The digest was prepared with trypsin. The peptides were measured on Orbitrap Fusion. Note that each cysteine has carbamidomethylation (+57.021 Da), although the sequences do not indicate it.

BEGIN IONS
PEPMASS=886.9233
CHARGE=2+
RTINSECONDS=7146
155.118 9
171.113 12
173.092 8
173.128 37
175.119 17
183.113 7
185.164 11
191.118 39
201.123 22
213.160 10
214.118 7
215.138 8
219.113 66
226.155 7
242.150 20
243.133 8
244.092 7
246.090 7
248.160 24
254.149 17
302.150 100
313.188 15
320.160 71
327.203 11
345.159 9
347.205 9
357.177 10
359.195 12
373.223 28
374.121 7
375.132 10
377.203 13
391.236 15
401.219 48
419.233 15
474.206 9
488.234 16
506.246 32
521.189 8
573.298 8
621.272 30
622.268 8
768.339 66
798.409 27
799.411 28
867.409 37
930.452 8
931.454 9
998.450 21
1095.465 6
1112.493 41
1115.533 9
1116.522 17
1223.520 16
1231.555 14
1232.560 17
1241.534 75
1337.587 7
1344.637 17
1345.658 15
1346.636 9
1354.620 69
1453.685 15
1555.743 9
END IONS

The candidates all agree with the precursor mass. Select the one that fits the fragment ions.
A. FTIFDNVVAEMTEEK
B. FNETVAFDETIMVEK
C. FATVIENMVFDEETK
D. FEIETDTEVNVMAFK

Candidate C, FATVIENMVFDEETK.

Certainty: 99%
Peak assignments:
302.150,b3-H2O
1241.534,y10
320.160,b3
1354.620,y11
768.339,y6
219.113,b2
401.219,b4-H2O
1112.493,y9
191.118,a2
173.128,internal-TV-CO
867.409,y7
506.246,y4
621.272,y5
248.160,y2
201.123,internal-TV
998.450,y8
1223.520,y10-H2O
488.234,y4-H2O
419.233,b4
391.236,a4
1453.685,y12
377.203,y3
359.195,y3-H2O
185.164,internal-VI-CO
357.177,internal-IEN
375.132,internal-ENM
213.160,internal-VI
345.159,internal-NMV
215.138,internal-IE-CO
243.133,internal-IE
173.092,internal-AT
521.189,internal-FDEE
244.092,internal-EN
246.090,internal-NM
183.113,internal-TV-H2O
1337.587,y11-NH3
374.121,internal-DEE
1095.465,y9-NH3